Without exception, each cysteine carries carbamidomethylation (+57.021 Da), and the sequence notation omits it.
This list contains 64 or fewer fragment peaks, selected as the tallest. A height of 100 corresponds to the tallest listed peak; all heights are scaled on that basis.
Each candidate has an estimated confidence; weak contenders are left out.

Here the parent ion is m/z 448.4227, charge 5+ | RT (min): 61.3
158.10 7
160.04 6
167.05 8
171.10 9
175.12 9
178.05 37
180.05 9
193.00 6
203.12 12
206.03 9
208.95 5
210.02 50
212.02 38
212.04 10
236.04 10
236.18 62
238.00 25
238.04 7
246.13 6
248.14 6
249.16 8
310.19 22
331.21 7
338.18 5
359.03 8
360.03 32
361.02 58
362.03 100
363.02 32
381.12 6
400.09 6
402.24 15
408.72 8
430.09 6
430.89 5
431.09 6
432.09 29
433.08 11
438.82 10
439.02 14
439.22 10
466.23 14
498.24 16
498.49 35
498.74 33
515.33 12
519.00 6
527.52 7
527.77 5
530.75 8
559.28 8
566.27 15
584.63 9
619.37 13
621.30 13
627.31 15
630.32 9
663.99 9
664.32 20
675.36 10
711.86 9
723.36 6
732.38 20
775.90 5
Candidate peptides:
1. MVQEAEKYKAEDEVQRER | 90%
Molecular formula: C93H152N28O34S; Mass error: +1.1 ppm; Backbone bonds with an ion: 9 of 17; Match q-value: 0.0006; Protein's organism: Homo sapiens
Fragment matches:
ion	m/z
y1+	175.12
a2+	203.12
y6++	408.72
y7++	466.23
y8++	530.75
y9++	566.27
y15+++	627.31
y10++	630.32
y11++	711.86
y12++	775.90

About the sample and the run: Organisms in this study: Homo sapiens and Mus musculus. Peptides were generated by digestion with trypsin. Measurements were performed with Q Exactive as the instrument.